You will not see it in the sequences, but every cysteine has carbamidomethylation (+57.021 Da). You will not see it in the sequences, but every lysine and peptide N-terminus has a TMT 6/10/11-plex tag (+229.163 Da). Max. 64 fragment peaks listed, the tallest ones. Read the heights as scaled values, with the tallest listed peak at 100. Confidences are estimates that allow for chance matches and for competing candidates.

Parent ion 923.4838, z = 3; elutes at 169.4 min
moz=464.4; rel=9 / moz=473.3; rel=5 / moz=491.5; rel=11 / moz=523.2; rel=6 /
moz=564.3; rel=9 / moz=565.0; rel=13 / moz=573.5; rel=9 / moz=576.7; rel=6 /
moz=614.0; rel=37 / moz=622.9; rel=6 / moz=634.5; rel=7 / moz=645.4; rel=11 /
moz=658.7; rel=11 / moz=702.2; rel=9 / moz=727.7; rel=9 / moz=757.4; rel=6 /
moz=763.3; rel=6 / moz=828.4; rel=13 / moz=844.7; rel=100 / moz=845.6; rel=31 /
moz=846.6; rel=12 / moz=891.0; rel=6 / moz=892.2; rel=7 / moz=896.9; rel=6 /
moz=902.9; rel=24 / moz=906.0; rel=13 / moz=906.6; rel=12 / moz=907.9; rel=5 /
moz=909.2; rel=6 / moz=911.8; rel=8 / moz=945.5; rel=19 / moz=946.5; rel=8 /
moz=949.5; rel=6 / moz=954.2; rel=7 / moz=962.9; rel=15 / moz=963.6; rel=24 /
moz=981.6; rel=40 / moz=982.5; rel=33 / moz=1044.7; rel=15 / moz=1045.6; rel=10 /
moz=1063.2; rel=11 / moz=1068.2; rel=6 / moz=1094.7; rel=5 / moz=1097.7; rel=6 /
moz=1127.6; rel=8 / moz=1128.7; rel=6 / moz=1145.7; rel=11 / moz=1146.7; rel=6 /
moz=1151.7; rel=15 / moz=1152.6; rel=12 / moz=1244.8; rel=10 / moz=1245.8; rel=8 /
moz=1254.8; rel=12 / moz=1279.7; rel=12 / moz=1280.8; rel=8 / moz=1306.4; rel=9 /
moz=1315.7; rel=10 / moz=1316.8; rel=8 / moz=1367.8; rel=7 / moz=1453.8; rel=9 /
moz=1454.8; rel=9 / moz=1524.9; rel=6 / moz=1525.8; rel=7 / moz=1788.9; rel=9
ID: WNDNSVVTVASSGAGIHPLCLVSR, 0.99
Modifications: only the fixed ones
Elemental formula: C117[13C]4H195N34[15N]O37S
Theoretical neutral mass: 2767.4278 Da
Backbone bonds with an ion: 12 of 23
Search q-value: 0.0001
Neutral mass: 2767.430 Da
Peak labels: 634.5 is y5, 844.7 is y7, 981.6 is y8, 491.5 is y8++, 1094.7 is y9, 1151.7 is y10, 1279.7 is y12, 1453.8 is y14, 727.7 is y14++, 1524.9 is y15, 763.3 is y15++, 645.4 is b3, 945.5 is b6, 473.3 is b6++, 1044.7 is b7, 1145.7 is b8, 573.5 is b8++, 1244.8 is b9, 622.9 is b9++, 1315.7 is b10, 962.9 is b17++, 1068.2 is b19++, 828.4 is b5-H2O, 1127.6 is b8-H2O, 845.6 is y7 iso1, 946.5 is b6 iso1, 1045.6 is b7 iso1, 1146.7 is b8 iso1, 1152.6 is y10 iso1, 1245.8 is b9 iso1, 1280.8 is y12 iso1, 1316.8 is b10 iso1, 1454.8 is y14 iso1, 1525.8 is y15 iso1

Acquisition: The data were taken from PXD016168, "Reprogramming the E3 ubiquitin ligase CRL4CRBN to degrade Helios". The sample comes from Homo sapiens. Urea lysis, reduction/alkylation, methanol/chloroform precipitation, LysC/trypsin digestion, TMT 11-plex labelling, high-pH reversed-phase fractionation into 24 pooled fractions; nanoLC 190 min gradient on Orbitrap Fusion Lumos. Cleaved with trypsin. Instrument and fragmentation method: Orbitrap Fusion Lumos, CID. The fragment scans are low resolution (about ±0.5 m/z).